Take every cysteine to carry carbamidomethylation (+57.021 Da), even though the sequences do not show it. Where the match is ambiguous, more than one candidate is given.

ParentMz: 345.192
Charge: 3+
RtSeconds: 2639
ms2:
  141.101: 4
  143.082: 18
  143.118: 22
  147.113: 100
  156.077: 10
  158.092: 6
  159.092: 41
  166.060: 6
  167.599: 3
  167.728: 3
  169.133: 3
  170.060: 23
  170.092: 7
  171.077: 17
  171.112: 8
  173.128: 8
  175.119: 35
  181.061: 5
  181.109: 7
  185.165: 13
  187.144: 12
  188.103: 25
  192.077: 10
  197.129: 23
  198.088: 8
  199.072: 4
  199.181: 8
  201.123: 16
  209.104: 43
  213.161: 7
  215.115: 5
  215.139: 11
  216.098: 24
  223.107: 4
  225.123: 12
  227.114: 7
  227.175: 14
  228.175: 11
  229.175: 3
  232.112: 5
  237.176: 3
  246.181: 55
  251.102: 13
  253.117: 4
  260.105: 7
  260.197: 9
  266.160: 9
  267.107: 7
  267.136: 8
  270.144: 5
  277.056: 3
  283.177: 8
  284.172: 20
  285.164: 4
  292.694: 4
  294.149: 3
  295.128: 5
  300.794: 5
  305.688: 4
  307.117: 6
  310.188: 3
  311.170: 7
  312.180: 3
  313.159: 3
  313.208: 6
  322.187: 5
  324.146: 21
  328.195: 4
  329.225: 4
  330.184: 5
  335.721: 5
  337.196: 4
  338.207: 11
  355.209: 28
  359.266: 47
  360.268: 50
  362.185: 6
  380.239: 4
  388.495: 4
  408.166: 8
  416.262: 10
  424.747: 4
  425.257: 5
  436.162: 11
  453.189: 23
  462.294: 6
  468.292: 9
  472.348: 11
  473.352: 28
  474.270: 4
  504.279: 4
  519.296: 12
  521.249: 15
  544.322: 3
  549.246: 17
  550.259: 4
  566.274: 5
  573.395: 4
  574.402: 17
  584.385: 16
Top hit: WHELLAHK [secure]
Modifications: none | Formula: C49H72N14O11 | Monoisotopic mass: 1032.5505 Da | Share of listed intensity explained: 22% | Cleavages seen: 6 of 7 | From protein: Acid ceramidase (Asah1, Q6P7S1) | Neutral mass: 1032.554 Da | Order taken from the database: W1-H2
Fragment assignments: 147.113 -> y1, 159.092 -> immonium W, 266.160 -> y2-H2O, 284.172 -> y2, 322.187 -> int LAH, 324.146 -> b2, 337.196 -> y3-H2O, 355.209 -> y3, 453.189 -> b3, 468.292 -> y4, 566.274 -> b4

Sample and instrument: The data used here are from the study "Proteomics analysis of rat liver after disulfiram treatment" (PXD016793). The biological material was derived from Rattus norvegicus. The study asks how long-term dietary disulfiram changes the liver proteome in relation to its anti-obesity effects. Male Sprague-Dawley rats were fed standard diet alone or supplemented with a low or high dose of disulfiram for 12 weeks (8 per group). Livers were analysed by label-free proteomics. The sample: strain: Sprague-Dawley; material: liver; treatment: disulfiram; dose: 100 mg/kg body weight; medium: standard diet; time: 12 weeks. Digestion was done with trypsin. Instrument: Q Exactive (fragmentation by HCD).